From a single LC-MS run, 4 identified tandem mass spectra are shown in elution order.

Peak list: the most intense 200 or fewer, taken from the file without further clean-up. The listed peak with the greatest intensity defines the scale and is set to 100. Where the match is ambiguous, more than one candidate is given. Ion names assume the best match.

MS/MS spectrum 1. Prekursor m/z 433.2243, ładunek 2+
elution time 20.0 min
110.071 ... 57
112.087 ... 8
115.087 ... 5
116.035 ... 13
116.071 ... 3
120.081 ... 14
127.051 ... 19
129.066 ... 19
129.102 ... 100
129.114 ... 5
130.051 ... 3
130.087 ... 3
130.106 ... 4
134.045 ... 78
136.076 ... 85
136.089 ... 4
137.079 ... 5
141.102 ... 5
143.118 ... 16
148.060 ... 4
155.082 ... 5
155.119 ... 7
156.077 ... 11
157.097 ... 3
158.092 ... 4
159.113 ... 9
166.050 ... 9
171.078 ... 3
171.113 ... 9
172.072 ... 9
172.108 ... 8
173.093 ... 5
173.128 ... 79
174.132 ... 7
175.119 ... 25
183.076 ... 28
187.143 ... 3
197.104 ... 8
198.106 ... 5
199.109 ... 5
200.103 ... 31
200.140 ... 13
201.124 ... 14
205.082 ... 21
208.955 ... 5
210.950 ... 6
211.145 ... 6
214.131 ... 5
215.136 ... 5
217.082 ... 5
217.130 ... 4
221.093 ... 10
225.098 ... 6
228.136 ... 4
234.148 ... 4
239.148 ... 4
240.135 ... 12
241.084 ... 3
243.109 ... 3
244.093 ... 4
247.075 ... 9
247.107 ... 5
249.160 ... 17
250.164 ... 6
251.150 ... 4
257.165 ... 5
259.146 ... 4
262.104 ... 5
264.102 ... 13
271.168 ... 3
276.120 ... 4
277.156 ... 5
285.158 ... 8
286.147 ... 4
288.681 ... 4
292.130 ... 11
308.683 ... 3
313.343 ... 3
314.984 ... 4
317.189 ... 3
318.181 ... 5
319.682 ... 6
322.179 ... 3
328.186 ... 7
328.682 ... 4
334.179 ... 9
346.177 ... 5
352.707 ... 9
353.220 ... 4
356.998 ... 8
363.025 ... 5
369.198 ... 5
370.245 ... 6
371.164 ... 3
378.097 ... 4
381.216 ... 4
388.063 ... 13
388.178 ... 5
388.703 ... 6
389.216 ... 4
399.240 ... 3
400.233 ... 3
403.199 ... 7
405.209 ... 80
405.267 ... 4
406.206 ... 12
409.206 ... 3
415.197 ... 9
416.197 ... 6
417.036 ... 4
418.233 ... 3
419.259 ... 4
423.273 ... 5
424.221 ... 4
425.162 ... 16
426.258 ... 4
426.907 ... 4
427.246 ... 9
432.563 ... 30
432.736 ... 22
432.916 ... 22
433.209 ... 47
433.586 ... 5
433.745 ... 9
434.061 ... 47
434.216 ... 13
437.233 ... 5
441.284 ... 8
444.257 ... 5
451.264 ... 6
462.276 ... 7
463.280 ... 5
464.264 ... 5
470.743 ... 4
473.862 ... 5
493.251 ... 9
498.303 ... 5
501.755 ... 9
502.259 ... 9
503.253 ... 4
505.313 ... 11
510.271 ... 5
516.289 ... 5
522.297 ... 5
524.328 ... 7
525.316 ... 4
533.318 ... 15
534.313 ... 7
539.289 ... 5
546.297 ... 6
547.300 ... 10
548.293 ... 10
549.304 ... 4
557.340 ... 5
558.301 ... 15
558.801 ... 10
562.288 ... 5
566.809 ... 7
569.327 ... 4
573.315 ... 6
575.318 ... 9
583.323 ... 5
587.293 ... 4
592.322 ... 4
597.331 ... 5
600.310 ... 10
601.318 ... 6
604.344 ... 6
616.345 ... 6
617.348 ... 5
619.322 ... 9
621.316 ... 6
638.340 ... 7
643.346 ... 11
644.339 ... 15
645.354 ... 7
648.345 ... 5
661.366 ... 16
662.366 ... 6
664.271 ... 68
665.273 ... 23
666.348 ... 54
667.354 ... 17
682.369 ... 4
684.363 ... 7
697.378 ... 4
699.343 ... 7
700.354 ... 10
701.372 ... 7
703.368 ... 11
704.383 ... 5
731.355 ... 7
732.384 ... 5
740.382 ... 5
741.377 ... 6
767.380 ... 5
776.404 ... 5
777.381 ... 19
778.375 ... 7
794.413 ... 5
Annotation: 134.05 is y1 +D; 205.08 is y2 +A; 262.10 is y3 +G; 425.16 is y4 +Y; 666.35 is y6 +KI; 794.41 is y7 +Q; 200.10 is b2 +AQ; 441.28 is b4 +KI; 604.34 is b5 +Y; 661.37 is b6 +G; 116.04 is y1-H2O; 244.09 is y3-H2O; 777.38 is y7-NH3; 388.70 is y7-H2O++; 183.08 is b2-NH3; 423.27 is b4-H2O; 644.34 is b6-NH3; 322.18 is b6-H2O++; 172.11 is a2; 424.22 is parent-H2O++; 292.13 is internal YGA; 370.25 is internal QKI; 136.08 is imm(Y); 137.08 is imm(Y) 13C; 662.37 is b6 13C; 667.35 is y6 13C
Likeliest peptide: AQKIYGAD (confidence 98%)
PTMs: none
Backbone bonds with an ion: 6 of 7
From protein: C-1-tetrahydrofolate synthase, cytoplasmic (MTHFD1, P11586)
Position in protein: 830-837

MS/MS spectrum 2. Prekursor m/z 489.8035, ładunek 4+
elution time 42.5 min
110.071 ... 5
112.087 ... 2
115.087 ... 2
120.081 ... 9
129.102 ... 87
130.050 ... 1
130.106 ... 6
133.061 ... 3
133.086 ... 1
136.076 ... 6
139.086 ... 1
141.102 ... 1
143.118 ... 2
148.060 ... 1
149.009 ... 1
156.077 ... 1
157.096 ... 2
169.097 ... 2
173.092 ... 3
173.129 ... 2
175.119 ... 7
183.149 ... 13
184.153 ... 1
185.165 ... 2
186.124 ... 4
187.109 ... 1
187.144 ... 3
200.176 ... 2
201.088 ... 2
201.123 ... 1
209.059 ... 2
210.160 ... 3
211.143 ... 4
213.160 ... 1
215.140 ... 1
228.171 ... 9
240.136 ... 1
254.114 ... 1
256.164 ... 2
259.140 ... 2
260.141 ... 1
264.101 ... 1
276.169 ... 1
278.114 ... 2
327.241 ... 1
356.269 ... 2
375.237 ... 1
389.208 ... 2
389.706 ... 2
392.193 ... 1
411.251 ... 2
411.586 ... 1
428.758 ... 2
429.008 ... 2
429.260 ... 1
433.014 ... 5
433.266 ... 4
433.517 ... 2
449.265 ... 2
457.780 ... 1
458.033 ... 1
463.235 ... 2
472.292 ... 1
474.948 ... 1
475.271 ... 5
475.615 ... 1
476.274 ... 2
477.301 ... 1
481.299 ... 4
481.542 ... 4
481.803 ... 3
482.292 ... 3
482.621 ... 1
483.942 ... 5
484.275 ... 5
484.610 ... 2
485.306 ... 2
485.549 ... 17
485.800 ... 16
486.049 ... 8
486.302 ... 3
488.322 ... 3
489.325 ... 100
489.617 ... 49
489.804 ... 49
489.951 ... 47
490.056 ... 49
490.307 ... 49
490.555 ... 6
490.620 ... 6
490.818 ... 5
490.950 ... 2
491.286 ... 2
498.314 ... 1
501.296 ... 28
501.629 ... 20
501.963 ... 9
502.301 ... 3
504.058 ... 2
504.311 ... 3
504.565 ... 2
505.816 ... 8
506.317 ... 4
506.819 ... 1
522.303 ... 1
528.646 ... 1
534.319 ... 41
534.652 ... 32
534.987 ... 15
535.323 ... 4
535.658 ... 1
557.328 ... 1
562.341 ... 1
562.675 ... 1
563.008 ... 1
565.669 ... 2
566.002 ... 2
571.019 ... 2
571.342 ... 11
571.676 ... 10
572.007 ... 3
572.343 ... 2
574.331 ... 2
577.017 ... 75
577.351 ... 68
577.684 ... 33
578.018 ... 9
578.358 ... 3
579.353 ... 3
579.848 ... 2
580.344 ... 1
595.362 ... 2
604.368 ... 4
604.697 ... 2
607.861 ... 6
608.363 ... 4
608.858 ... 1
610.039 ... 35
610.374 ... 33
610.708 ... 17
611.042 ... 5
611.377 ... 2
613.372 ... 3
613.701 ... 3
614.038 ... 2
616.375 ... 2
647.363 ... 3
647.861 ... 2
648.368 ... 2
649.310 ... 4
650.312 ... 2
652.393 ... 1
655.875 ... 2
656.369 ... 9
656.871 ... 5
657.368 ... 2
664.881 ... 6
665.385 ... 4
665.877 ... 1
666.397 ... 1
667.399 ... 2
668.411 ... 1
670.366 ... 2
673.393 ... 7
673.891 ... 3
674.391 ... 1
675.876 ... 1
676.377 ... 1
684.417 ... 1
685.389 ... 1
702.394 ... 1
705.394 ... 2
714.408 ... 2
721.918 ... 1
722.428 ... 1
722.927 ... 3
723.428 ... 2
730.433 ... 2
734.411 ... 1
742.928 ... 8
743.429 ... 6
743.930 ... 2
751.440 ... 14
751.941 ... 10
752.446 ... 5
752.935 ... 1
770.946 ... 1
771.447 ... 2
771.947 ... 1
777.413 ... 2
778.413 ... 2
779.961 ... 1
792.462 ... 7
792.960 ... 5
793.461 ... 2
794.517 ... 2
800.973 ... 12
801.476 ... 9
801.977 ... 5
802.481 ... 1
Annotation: 175.12 is y1 +R; 276.17 is y2 +T; 375.24 is y3 +V; 616.38 is y11++; 411.25 is y11+++; 673.39 is y12++ +N; 449.27 is y12+++; 722.93 is y13++ +V; 482.29 is y13+++; 751.44 is y14++ +G; 501.30 is y14+++; 800.97 is y15++ +V; 534.32 is y15+++; 577.02 is y16+++ +K; 433.01 is y16++++; 610.04 is y17+++ +V; 457.78 is y17++++; 228.17 is b2 +KV; 356.27 is b3 +K; 259.14 is y2-NH3; 684.42 is y6-NH3; 477.30 is y8-NH3++; 505.82 is y9-NH3++; 579.35 is y10-NH3++; 607.86 is y11-NH3++; 664.88 is y12-NH3++; 742.93 is y14-NH3++; 792.46 is y15-NH3++; 210.16 is b2-H2O; 211.14 is b2-NH3; 200.18 is a2; 485.31 is parent-H2O++++; 485.55 is parent-NH3++++; 489.80 is parent++++; 129.10 is internal VG-CO; 157.10 is internal VG; 173.13 is internal VT-CO; 185.17 is internal LV-CO; 201.12 is internal VT; 213.16 is internal LV; 256.16 is internal VGV; 327.24 is internal VKV; 112.09 is imm(R-NH3); 120.08 is imm(F); 130.11 is internal VG-CO 13C; 411.59 is y11+++ 13C; 433.27 is y16++++ 13C; 433.52 is y16++++ 13C2; 458.03 is y17++++ 13C; 485.80 is parent-NH3++++ 13C; 486.05 is parent-NH3++++ 13C2; 486.30 is parent-NH3++++ 13C3; 490.06 is parent++++ 13C; 490.31 is parent++++ 13C2; 490.56 is parent++++ 13C3; 501.63 is y14+++ 13C; 501.96 is y14+++ 13C2; 502.30 is y14+++ 13C3; 506.32 is y9-NH3++ 13C; 506.82 is y9-NH3++ 13C2; 534.65 is y15+++ 13C; 534.99 is y15+++ 13C2; 535.32 is y15+++ 13C3; 577.35 is y16+++ 13C; 577.68 is y16+++ 13C2; 578.02 is y16+++ 13C3; 608.36 is y11-NH3++ 13C; 610.37 is y17+++ 13C; 610.71 is y17+++ 13C2; 611.04 is y17+++ 13C3; 665.39 is y12-NH3++ 13C; 673.89 is y12++ 13C; 674.39 is y12++ 13C2; 723.43 is y13++ 13C; 743.43 is y14-NH3++ 13C; 743.93 is y14-NH3++ 13C2; 751.94 is y14++ 13C; 752.45 is y14++ 13C2; 792.96 is y15-NH3++ 13C; 793.46 is y15-NH3++ 13C2; 801.48 is y15++ 13C; 801.98 is y15++ 13C2; 802.48 is y15++ 13C3
Likeliest peptide: KVKVGVNGFGRIGRLVTR (confidence 99%)
PTMs: none
Backbone bonds with an ion: 10 of 17
From protein: Glyceraldehyde-3-phosphate dehydrogenase (GAPDH, P04406)
Position in protein: 3-20

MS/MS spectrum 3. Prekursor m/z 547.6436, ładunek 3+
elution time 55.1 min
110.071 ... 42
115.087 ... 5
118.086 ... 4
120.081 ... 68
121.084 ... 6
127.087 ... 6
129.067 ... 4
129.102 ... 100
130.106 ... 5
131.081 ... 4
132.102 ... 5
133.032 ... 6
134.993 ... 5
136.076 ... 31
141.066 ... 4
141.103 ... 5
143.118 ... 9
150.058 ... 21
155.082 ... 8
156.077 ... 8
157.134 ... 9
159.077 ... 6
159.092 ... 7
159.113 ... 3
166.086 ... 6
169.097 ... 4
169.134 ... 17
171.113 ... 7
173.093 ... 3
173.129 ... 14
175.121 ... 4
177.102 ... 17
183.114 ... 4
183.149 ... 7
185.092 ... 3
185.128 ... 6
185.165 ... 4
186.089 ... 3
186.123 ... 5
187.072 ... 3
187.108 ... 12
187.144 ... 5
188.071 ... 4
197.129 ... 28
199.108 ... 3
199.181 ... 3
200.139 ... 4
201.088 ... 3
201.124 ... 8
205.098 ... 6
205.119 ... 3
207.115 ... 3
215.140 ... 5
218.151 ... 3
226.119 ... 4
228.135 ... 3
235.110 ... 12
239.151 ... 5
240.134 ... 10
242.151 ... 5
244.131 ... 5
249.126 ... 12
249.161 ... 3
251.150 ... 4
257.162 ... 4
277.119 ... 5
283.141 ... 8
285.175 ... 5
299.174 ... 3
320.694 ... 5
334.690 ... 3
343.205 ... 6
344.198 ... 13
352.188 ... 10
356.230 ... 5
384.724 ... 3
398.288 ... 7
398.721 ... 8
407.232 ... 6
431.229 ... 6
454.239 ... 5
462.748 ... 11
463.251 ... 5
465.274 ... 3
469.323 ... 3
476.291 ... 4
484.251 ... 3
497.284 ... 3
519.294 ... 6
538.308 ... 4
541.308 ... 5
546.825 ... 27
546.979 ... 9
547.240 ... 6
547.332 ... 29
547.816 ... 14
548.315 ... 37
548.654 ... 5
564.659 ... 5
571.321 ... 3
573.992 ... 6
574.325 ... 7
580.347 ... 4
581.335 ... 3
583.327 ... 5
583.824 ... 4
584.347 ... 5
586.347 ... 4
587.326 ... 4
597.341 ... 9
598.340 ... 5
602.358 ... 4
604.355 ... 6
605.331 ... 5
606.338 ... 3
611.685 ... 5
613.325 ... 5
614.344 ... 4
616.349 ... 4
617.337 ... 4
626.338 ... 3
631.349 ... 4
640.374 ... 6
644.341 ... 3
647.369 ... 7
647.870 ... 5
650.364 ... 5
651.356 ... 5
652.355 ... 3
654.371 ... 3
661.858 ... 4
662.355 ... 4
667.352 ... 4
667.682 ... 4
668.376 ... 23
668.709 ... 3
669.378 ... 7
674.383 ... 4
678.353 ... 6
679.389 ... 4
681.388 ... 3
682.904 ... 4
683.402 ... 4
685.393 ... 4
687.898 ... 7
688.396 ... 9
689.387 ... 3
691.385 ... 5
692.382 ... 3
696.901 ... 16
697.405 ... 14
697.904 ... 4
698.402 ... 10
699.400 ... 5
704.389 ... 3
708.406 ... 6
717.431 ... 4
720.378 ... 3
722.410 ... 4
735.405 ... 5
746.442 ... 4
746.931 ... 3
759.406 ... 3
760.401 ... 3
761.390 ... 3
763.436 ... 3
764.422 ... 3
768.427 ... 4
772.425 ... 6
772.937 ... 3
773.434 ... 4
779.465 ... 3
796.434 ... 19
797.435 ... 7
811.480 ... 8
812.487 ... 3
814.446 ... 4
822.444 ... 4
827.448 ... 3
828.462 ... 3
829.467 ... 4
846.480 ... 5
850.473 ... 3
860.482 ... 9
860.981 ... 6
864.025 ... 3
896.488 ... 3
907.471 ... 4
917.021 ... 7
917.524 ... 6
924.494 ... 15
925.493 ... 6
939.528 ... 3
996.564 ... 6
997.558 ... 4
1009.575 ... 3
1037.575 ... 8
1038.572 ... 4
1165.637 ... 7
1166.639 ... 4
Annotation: 150.06 is y1 +M; 249.13 is y2 +V; 476.29 is y4 +KV; 604.36 is y5 +Q; 717.43 is y6 +I; 772.43 is y13++; 199.11 is b2 +PT; 484.25 is b4 +RE; 597.34 is b5 +L; 299.17 is b5++; 668.38 is b6 +A; 334.69 is b6++; 796.43 is b7 +Q; 398.72 is b7++; 924.49 is b8 +Q; 462.75 is b8++; 1037.58 is b9 +I; 519.29 is b9++; 1165.64 is b10 +Q; 583.33 is b10++; 647.37 is b11++ +K; 696.90 is b12++ +V; 746.44 is b13++ +V; 587.33 is y5-NH3; 828.46 is y7-NH3; 763.44 is y13-H2O++; 650.36 is b6-H2O; 651.36 is b6-NH3; 907.47 is b8-NH3; 454.24 is b8-NH3++; 687.90 is b12-H2O++; 688.40 is b12-NH3++; 171.11 is a2; 356.23 is internal QKV; 463.25 is b8++ 13C; 583.82 is b10++ 13C; 598.34 is b5 13C; 647.87 is b11++ 13C; 652.36 is b6-NH3 13C; 669.38 is b6 13C; 697.41 is b12++ 13C; 697.90 is b12++ 13C2; 797.44 is b7 13C; 925.49 is b8 13C; 1038.57 is b9 13C; 1166.64 is b10 13C
Likeliest peptide: PTRELAQQIQKVVM (confidence 99%)
PTMs: none
Backbone bonds with an ion: 12 of 13
From protein: Eukaryotic initiation factor 4A-I (EIF4A1, P60842)
Position in protein: 108-121

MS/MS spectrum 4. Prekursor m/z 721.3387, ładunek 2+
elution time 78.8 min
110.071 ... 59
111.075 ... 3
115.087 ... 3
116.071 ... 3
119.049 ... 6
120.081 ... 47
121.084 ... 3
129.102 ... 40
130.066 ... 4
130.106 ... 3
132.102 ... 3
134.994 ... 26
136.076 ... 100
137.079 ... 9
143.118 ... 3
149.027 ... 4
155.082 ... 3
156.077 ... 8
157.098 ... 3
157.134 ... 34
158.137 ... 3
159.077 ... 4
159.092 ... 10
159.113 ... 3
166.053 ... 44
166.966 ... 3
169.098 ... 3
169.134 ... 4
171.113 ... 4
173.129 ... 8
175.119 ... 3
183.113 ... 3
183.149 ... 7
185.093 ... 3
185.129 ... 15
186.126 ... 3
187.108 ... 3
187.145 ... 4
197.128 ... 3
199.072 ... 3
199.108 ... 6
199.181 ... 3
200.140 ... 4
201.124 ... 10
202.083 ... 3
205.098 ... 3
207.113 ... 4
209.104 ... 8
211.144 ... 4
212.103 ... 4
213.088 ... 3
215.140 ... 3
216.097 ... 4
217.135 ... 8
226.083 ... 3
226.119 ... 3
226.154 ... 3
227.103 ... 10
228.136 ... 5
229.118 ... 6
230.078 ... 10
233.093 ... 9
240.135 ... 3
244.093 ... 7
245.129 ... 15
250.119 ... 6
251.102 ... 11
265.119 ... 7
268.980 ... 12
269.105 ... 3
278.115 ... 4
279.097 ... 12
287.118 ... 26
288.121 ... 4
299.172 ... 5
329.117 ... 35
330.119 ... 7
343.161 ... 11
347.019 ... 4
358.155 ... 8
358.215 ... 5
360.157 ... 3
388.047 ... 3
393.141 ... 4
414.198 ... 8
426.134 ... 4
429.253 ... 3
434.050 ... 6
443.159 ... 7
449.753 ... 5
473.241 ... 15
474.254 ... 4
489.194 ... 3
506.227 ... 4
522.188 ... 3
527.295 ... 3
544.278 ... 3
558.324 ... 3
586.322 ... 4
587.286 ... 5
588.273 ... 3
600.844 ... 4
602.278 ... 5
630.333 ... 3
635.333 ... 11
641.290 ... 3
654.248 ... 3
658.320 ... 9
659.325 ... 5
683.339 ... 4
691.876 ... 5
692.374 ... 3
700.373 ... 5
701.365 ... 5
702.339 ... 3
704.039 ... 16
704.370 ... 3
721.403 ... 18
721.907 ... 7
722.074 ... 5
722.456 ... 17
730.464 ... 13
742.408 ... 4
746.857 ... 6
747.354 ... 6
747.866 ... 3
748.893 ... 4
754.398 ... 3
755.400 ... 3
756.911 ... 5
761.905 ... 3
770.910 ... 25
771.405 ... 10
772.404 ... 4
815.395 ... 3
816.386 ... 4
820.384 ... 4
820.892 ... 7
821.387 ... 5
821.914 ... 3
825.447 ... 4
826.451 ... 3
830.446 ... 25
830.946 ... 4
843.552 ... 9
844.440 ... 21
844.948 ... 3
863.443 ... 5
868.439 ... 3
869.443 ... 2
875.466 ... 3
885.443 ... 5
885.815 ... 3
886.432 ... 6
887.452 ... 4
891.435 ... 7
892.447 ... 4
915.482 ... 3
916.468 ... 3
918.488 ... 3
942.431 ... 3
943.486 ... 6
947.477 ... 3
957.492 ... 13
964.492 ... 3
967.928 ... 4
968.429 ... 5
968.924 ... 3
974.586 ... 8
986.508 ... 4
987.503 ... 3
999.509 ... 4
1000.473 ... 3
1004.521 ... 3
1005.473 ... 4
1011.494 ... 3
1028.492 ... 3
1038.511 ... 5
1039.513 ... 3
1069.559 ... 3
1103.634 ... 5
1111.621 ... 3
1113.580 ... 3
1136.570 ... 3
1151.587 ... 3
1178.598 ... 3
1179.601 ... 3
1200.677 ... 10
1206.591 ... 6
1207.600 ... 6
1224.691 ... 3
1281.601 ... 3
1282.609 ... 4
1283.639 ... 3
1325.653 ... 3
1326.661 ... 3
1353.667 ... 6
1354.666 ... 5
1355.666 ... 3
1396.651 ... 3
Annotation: 166.05 is y1 +M[Oxidation]; 329.12 is y2 +Y; 443.16 is y3 +N; 185.13 is b2 +AI; 299.17 is b3 +N; 414.20 is b4 +D; 658.32 is b6 +PF; 886.43 is b8 +ID; 999.51 is b9 +L; 265.12 is y2-CH4SO; 426.13 is y3-NH3; 654.25 is y5-NH3; 641.29 is b6-NH3; 157.13 is a2; 343.16 is internal IND; 358.22 is internal PFI; 360.16 is internal DPF; 473.24 is internal DPFI; 506.23 is internal DLNY; 586.32 is internal PFIDL; 120.08 is imm(F); 136.08 is imm(Y); 121.08 is imm(F) 13C; 137.08 is imm(Y) 13C; 158.14 is a2 13C; 330.12 is y2 13C; 659.33 is b6 13C
Likeliest peptide: AINDPFIDLNYM[Oxidation] (confidence 99%)
PTMs: oxidation on M12
Backbone bonds with an ion: 8 of 11
From protein: Glyceraldehyde-3-phosphate dehydrogenase (GAPDH, P04406)
Position in protein: 32-43
Probable co-eluting peptide: YDNEFGYSNRVVDLMAHM/3 at m/z 720.99, with 279.10 is b2; 287.12 is y2; 358.16 is y3; 393.14 is b3; 489.19 is y4; 602.28 is y5

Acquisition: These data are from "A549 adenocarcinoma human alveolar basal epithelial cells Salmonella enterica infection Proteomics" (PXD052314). Species in the dataset: Escherichia coli and Homo sapiens. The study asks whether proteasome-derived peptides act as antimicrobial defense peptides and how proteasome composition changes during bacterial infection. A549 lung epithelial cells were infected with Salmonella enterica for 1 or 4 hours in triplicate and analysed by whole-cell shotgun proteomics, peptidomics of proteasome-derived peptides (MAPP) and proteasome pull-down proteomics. No digest: the peptides were measured without adding a protease. Setup: Orbitrap Exploris 480, HCD.